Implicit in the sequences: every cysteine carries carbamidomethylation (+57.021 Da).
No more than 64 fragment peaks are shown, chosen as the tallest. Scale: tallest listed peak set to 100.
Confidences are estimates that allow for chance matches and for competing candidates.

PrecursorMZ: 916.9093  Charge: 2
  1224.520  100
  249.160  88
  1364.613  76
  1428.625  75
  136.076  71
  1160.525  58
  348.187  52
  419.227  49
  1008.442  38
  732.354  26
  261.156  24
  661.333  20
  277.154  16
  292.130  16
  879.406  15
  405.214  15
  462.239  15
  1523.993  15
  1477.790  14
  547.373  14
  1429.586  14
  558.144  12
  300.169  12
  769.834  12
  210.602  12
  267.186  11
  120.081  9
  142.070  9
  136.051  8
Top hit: LYQGFSEEM(ox)ANQASNK
Confidence: 0.99
Chemical formula: C77H117N21O29S
Calculated mass: 1831.8047 Da
Precursor error: -0.3 ppm
Backbone bonds with an ion: 11 of 15
Protein's organism: Trichoplusia ni
Precursor neutral mass: 1831.804 Da
Interpreted peaks:
m/z 261.156: y2
m/z 348.187: y3
m/z 419.227: y4
m/z 661.333: y6
m/z 732.354: y7
m/z 879.406: y8
m/z 1008.442: y9
m/z 1224.520: y11
m/z 1428.625: y13
m/z 277.154: b2
m/z 405.214: b3
m/z 462.239: b4
m/z 1160.525: y11-CH4SO
m/z 1364.613: y13-CH4SO
m/z 769.834: y14-H2O(2+)
m/z 249.160: a2
m/z 292.130: int. YQ
m/z 120.081: imm F
m/z 136.076: imm Y

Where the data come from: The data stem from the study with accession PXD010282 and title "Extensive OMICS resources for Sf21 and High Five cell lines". Organisms in this study: Spodoptera frugiperda and Trichoplusia ni. Sample details: strain: High Five; material: cells; extract: tryptic peptides, high pH reversed-phase prefractionated; method: MaxQuant Andromeda peak list, HCD FTMS. Enzyme used for proteolysis: trypsin. Fragments with a clear isotope pattern were recalculated as singly charged ions.